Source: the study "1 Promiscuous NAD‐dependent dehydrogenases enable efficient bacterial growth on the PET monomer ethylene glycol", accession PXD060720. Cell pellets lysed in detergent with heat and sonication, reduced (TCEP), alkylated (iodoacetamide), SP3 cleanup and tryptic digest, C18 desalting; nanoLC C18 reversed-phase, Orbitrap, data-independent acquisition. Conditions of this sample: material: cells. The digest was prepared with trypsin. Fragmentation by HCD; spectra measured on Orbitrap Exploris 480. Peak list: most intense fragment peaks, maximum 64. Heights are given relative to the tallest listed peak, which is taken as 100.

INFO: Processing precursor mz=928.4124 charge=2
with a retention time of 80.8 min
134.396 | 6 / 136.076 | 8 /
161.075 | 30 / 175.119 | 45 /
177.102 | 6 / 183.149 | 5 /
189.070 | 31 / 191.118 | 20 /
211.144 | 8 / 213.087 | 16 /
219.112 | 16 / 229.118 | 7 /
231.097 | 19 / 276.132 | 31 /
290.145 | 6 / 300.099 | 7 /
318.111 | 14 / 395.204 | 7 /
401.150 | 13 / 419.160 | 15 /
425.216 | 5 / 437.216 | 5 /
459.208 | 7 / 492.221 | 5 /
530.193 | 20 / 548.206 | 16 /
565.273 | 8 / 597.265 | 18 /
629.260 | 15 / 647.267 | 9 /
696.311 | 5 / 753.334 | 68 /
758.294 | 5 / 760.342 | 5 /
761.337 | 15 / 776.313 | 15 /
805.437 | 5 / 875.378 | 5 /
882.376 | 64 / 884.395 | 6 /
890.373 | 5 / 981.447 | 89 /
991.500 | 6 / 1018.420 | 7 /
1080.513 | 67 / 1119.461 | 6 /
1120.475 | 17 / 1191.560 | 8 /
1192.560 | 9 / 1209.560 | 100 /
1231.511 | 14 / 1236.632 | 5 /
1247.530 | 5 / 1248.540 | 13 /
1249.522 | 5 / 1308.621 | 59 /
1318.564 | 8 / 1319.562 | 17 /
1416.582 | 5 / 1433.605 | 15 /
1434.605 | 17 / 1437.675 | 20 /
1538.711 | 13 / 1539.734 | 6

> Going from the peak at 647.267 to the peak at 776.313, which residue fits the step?
They sit 129.046 apart, and that matches glutamate (E) (residue mass 129.043).

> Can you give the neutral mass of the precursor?
1854.810 Da, where the mass equals 2 times (m/z − 1.00728).

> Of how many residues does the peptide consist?
The peptide has 16 residues.

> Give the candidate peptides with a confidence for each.
GMETEVEVVEGMQFDR (99%)

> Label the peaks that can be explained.
161.075  a2
175.119  y1
189.070  b2
213.087  ET-H2O internal
229.118  EV internal
231.097  ET internal
276.132  QF internal
290.145  y2
300.099  b3-H2O
318.111  b3
401.150  b4-H2O
419.160  b4
437.216  y3
459.208  ETEV internal
530.193  b5-H2O
548.206  b5
565.273  y4
629.260  b6-H2O
647.267  b6
696.311  y5
753.334  y6
758.294  b7-H2O
761.337  y13-NH3++
776.313  b7
875.378  b8
882.376  y7
981.447  y8
1080.513  y9
1191.560  y10-H2O
1192.560  y10-H2O iso1
1209.560  y10
1308.621  y11
1437.675  y12
1538.711  y13

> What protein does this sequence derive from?
Chaperonin GroEL (groEL1, A1B877), residues 182 to 197.

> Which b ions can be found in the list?
b2, b3, b4, b5, b6, b7 and b8.